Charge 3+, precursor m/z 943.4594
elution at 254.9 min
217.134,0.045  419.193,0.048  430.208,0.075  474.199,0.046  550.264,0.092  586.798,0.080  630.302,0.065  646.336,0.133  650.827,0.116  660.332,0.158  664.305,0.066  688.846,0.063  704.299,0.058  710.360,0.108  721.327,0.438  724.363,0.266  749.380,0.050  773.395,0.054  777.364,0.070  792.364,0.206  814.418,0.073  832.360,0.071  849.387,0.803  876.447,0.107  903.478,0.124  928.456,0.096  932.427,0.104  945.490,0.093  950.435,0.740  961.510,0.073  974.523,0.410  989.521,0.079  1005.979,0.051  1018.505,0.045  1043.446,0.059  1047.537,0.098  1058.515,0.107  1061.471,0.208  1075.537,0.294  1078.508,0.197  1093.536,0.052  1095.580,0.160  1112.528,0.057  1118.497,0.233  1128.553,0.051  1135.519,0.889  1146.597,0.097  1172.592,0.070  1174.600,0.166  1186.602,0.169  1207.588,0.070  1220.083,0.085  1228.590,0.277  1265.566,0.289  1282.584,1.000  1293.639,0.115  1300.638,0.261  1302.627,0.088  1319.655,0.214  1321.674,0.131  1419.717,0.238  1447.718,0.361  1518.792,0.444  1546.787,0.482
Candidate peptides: {"AGPFGQLFRPDNFVFGQTGAGNNW[Dioxidation]AK": 0.85}
Calculated mass: 2827.3467 Da; Bonds covered: 15 of 25; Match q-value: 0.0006; From protein: Tubulin beta chain (P10878); Species: Toxoplasma gondii
Peak identities: 419.19 -> y3-NH3; 430.21 -> b5; 474.20 -> internal PDNF; 550.26 -> y4; 650.83 -> b12²⁺; 664.31 -> y5; 704.30 -> y6-NH3; 721.33 -> y6; 724.36 -> b13²⁺; 792.36 -> y7; 832.36 -> y8-NH3; 849.39 -> y8; 932.43 -> y9-H2O; 950.44 -> y9; 974.52 -> b9; 1005.98 -> y18²⁺; 1061.47 -> y10-NH3; 1118.50 -> y11-NH3; 1135.52 -> y11; 1186.60 -> b11; 1220.08 -> y22-NH3²⁺; 1228.59 -> y22²⁺; 1265.57 -> y12-NH3; 1282.58 -> y12; 1300.64 -> b12; 1419.72 -> a13; 1447.72 -> b13; 1518.79 -> a14; 1546.79 -> b14

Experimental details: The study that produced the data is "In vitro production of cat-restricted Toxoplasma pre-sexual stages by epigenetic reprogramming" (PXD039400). Organisms in this study: Homo sapiens and Toxoplasma gondii RH. Recorded for this sample: strain: RH AP2XII-1 mAID / AP2XI-2 mAID; material: infected human foreskin fibroblast cells; genotype: AP2XII-1 and AP2XI-2 conditional double knockdown (auxin-inducible degron); treatment: indole-3-acetic acid (AP2 depletion); time: 48 h; medium: DMEM with 10% fetal bovine serum. The proteins underwent trypsin digestion. MS used: Q Exactive HF.